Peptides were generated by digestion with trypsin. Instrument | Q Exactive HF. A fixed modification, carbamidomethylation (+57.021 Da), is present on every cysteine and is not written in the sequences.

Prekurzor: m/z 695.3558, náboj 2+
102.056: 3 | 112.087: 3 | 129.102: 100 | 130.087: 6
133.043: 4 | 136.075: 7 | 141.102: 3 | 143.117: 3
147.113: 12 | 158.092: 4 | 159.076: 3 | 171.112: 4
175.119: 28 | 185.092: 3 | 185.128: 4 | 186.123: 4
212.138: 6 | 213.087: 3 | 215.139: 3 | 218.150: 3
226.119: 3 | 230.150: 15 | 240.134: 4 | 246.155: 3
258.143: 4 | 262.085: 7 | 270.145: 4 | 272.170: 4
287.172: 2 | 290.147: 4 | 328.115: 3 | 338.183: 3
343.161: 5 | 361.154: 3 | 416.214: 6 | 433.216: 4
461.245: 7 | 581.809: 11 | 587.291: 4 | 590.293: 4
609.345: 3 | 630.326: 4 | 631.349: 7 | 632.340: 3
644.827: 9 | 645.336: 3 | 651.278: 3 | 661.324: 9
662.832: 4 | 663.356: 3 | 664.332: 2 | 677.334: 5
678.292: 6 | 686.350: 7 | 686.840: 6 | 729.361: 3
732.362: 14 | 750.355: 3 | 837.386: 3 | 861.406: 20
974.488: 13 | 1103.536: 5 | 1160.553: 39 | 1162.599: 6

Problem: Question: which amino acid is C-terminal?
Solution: Arginine (R)

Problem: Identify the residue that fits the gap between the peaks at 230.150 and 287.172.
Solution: A gap of 57.022 fits glycine (G), residue mass 57.021.

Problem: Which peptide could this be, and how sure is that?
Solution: TKGEIEAAESAQR, high

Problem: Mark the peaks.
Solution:
imm. E	102.06
imm. R-NH3	112.09
y1-NH3	158.09
int SA	159.08
y1	175.12
int KG	186.12
b2-H2O	212.14
b2	230.15
b3-NH3	270.15
b3	287.17
b4	416.21
y4	461.25
y5	590.29
y12^2	644.83
y6	661.32
prec-H2O^2	686.35
prec-NH3^2	686.84
y7	732.36
y8	861.41
y9	974.49
y10	1103.54
y11	1160.55

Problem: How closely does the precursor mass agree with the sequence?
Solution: +5.4 ppm, based on a calculated m/z of 695.3521.